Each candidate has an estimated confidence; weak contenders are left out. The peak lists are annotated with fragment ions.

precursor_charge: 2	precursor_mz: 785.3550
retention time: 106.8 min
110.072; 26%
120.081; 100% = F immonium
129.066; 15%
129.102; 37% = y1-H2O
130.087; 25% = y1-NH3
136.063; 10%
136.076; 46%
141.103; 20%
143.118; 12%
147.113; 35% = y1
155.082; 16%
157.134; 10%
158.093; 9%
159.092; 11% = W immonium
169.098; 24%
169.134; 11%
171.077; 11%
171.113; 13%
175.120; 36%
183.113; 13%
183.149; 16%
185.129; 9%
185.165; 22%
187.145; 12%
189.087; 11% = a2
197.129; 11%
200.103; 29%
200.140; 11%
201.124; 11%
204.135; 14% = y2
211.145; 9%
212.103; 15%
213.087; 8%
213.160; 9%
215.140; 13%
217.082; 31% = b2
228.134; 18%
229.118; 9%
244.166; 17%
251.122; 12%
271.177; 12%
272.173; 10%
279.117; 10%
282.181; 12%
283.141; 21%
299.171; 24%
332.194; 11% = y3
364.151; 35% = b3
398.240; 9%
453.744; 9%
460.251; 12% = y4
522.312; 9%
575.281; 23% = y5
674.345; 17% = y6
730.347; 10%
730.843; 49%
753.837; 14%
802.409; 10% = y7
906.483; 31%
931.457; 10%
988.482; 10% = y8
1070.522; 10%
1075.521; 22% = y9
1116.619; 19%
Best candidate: TDFMSWQVDQQGK
Confidence in the match: confident
Close rivals: -
Monoisotopic mass: 1568.6929 Da
Mass error: +1.6 ppm
Backbone bonds with an ion: 11 of 12
Observed mass: 1568.695 Da
Order not shown by the fragments: T1-D2

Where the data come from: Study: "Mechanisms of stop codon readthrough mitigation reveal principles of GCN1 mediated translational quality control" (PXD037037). Organisms in this study: Caenorhabditis elegans and Homo sapiens. Enzyme used for proteolysis: trypsin. Fragmentation by HCD; spectra measured on Q Exactive HF.